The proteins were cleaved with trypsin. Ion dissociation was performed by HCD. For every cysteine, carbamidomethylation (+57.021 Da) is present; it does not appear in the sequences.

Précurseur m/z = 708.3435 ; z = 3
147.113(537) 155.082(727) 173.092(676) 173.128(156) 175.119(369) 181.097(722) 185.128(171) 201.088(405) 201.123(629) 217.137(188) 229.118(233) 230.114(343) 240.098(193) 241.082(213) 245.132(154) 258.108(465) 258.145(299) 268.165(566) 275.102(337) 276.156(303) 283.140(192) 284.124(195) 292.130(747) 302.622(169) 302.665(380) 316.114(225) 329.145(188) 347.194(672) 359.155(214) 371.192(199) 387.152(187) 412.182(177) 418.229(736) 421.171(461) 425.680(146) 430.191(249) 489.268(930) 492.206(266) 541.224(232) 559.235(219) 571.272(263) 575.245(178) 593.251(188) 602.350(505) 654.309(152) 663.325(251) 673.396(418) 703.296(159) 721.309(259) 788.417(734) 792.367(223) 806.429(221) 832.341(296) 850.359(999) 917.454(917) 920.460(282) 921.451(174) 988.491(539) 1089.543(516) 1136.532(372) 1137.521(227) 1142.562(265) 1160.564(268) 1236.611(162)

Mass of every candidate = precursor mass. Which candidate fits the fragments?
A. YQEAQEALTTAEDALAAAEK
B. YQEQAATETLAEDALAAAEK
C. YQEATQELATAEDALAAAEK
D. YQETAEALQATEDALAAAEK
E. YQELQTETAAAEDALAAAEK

Candidate C, YQEATQELATAEDALAAAEK. The matched b and y ions number 15 for A, 14 for B, 19 for C, 14 for D and 13 for E.

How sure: high
Fragment annotation: y1 at 147.113, internal-AT-H2O at 155.082, internal-AT at 173.092, internal-LA at 185.128, internal-EA at 201.088, internal-TQ at 230.114, internal-QE-H2O at 240.098, y5++ at 245.132, internal-QE at 258.108, y2-H2O at 258.145, b2-NH3 at 275.102, y2 at 276.156, b2 at 292.130, internal-AED at 316.114, internal-QEA at 329.145, y3 at 347.194, internal-TQE at 359.155, internal-QEL at 371.192, internal-AEDA at 387.152, y4 at 418.229, b3 at 421.171, internal-QEAT at 430.191, y5 at 489.268, b4 at 492.206, b5-H2O at 575.245, b5 at 593.251, y6 at 602.350, y7 at 673.396, b6-H2O at 703.296, b6 at 721.309, y8 at 788.417, b7-H2O at 832.341, b7 at 850.359, y9 at 917.454, y10 at 988.491, y11 at 1089.543, y12-H2O at 1142.562, y12 at 1160.564
Likely interfering peptide: VEQLGPHLFVGFPGLVTDKETVCQR (4+), giving y1 at 175.119, b2 at 229.118, y5 at 663.325, y6 at 792.367, y7 at 920.460, y9 at 1136.532